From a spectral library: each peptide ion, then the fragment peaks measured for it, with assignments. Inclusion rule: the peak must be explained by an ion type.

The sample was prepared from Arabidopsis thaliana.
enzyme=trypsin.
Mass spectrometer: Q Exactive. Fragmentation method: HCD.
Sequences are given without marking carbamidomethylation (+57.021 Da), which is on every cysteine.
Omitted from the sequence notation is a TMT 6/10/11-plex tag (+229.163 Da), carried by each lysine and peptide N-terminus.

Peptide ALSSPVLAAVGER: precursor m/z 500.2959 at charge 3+
112.087 5 imm(R-NH3)
115.086 7 int AA-CO
143.081 4 int AA
157.133 9 int LA-CO
158.091 12 y1-NH3
159.077 5 int GE-CO
169.133 13 int PV-CO
175.118 32 y1
185.128 10 int LA
187.071 6 int GE
197.128 6 int PV
230.169 23 cleaved tag
256.165 10 int LAA
301.206 11 b1
344.157 15 y3-NH3
361.182 25 y3
414.289 18 b2
443.225 8 y4-NH3
460.249 27 y4
483.310 10 b3-H2O
531.285 45 y5
560.362 12 a4
570.342 69 b4-H2O
588.353 100 b4
602.322 64 y6
667.396 6 b5-H2O
715.405 47 y7
756.477 19 a6
784.471 63 b6
814.471 5 y8
Certainty: confident

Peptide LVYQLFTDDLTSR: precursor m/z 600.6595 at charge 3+
120.080 100 imm(F)
136.075 40 imm(Y)
175.119 10 y1
230.170 19 cleaved tag
315.259 7 a1
332.106 8 int TDD
343.252 25 b1
363.197 8 y3
442.321 59 b2
476.281 23 y4
591.304 24 y5
605.385 48 b3
705.447 13 a4
706.337 13 y6
733.441 54 b4
807.376 31 y7
808.393 8 y7 13C
846.531 15 b5
954.453 18 y8
1324.687 6 b9
Certainty: confident

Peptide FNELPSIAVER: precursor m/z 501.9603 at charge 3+
120.083 13 imm(F)
143.121 5 int AV-CO
157.100 10 int PS-CO
158.096 6 y1-NH3
167.085 7 int PS-H2O
171.116 3 int AV
173.132 4 int SI-CO
175.122 26 y1
185.095 14 int PS
201.127 4 int SI
230.174 67 cleaved tag
272.167 4 int SIA
280.170 6 int LPS-H2O
287.141 6 y2-NH3
298.180 6 int LPS
349.248 5 a1
369.224 7 int PSIA
377.243 14 b1
386.223 7 y7++
403.238 7 y3
456.274 4 y4-H2O
463.300 4 a2
474.273 19 y4
475.284 9 y4 13C
491.290 46 b2
587.356 11 y5
592.340 46 a3
620.335 100 b3
674.391 29 y6
733.416 14 b4
753.441 7 y7-H2O
771.449 59 y7
Certainty: confident